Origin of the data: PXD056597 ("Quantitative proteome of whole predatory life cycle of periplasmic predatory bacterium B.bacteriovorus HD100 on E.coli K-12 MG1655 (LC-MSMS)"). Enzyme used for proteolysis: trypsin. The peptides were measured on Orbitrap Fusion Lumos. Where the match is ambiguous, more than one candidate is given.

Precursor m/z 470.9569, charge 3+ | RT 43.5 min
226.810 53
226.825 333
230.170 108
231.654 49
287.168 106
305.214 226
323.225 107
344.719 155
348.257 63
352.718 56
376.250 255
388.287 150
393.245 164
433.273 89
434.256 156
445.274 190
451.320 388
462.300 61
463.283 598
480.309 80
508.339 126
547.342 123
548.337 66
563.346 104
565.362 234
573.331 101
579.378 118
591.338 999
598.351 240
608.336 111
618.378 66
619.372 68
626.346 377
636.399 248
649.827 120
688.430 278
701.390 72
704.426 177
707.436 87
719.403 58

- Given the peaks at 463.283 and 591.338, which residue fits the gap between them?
  The gap comes to 128.055. The residue that fits is glutamine (Q), residue mass 128.059.

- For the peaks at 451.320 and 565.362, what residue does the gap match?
  The gap equals 114.042 and corresponds to asparagine (N), which has a residue mass of 114.043.

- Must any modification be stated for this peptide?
  Yes, it carries a TMTpro tag on the N-terminus and a TMTpro tag on K8.

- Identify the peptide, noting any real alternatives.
  1. [TMTpro]-ASQIAANK[TMTpro] (very high)

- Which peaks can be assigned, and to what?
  {"305.214": "cleaved tag", "348.257": "a1", "376.250": "b1", "445.274": "b2-H2O", "451.320": "y1", "463.283": "b2", "548.337": "y2-NH3", "563.346": "a3", "565.362": "y2", "573.331": "b3-H2O", "591.338": "b3", "619.372": "y3-NH3", "636.399": "y3", "704.426": "b4", "707.436": "y4"}

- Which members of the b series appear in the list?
  b1, b2, b3 and b4.

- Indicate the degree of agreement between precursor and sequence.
  Calculated m/z: 470.9569; error: +0.1 ppm.

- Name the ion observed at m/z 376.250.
  The signal at m/z 376.250 corresponds to b1, namely the first residue (A), charge 1+.